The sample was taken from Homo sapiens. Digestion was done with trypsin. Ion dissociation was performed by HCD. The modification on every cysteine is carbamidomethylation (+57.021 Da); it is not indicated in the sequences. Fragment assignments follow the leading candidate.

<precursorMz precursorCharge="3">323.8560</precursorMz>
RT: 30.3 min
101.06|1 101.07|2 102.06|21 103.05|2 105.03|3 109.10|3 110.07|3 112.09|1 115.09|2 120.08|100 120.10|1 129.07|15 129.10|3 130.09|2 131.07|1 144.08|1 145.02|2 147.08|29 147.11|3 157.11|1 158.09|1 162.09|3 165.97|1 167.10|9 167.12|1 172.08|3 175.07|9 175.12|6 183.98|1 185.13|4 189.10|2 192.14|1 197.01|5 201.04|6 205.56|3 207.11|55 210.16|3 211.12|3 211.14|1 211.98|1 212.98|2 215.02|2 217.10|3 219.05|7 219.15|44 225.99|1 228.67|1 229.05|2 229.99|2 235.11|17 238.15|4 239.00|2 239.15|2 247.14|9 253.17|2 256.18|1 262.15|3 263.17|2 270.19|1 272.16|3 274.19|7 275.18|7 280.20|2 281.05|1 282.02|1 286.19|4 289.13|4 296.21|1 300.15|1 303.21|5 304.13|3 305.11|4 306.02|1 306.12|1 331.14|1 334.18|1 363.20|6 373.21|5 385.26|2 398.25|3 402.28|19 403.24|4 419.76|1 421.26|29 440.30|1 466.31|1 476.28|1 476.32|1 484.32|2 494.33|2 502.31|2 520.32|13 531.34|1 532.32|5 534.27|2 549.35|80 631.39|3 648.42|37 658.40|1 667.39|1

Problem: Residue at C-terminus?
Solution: Residue: lysine (K).

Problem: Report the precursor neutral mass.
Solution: 968.546 Da [(m/z − 1.00728) × 3].

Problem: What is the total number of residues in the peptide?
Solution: It contains 8 residues.

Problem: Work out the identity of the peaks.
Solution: y1 = 147.11, y2 = 303.21, y3 = 402.28, y4 = 549.35, y4++ = 275.18, y5 = 648.42, y6++ = 398.25, b2 = 175.07, y1-H2O = 129.10, y1-NH3 = 130.09, y2-NH3 = 286.19, y3-NH3 = 385.26, y4-H2O = 531.34, y4-NH3 = 532.32, y5-NH3 = 631.39, b3-H2O = 304.13, a2 = 147.08, int SF-CO = 207.11, int SF-H2O = 217.10, int FV-CO = 219.15, int SF = 235.11, int FV = 247.14, int VR = 256.18, int SFV = 334.18, int FVR = 403.24, int VFVR = 502.31, imm. R-NH3 = 112.09, imm. F = 120.08

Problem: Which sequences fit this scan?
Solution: SSFVFVRK
Estimated confidence: 99%

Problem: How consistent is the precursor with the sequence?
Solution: With a calculated m/z of 323.8554, the error comes to +1.9 ppm.

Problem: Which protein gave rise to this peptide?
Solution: E3 ubiquitin-protein ligase HECTD1 (HECTD1, Q9ULT8), residues 1049 to 1056.